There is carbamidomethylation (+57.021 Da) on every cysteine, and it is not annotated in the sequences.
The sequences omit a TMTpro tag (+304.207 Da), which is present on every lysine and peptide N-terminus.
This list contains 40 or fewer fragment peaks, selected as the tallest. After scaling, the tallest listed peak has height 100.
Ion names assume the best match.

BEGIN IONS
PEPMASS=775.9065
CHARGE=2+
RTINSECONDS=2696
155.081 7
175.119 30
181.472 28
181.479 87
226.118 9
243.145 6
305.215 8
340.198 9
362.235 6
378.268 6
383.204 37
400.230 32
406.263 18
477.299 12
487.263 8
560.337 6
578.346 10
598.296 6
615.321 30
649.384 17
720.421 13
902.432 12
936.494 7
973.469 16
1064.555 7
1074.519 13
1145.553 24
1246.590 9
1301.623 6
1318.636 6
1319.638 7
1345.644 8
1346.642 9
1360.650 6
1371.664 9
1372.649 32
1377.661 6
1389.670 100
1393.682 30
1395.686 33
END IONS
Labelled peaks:
* 383.204 = y4-17
* 400.230 = y4
* 615.321 = y6
* 175.119 = y1
* 1145.553 = y12
* 406.263 = b1
* 649.384 = b4
* 973.469 = y10
* 720.421 = b5
* 1074.519 = y11
* 902.432 = y9
* 477.299 = b2
* 578.346 = b3
* 226.118 = PGA internal
* 305.215 = cleaved tag
* 487.263 = y5
* 936.494 = b7
* 1064.555 = b8
* 155.081 = PG internal
* 598.296 = y6-17
* 560.337 = b3-18
* 378.268 = a1
Leading candidate: TATAASEQSPGAR
Conf.: confident, 99%
Modified residues: only the fixed ones
Chemical formula: C57[13C]7H108N18[15N]2O24
Mass error: -2.3 ppm
Matched intensity: 45%
Cleavages seen: 9 of 12
Protein: NEDD4-like E3 ubiquitin-protein ligase WWP2 (Wwp2, Q9DBH0)
Neutral mass: 1549.798 Da
Order not shown by the fragments: S6-E7, P10-A12

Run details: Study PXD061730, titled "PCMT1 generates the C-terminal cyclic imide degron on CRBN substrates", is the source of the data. Species listed for the study: Homo sapiens and Mus musculus. The sample: run type: fraction series; material: hippocampus; tmt channels: wild type and Crbn knockout mice (4 each); fraction: 10. The digestion used trypsin. MS2 spectra: HCD, acquired on Orbitrap Eclipse.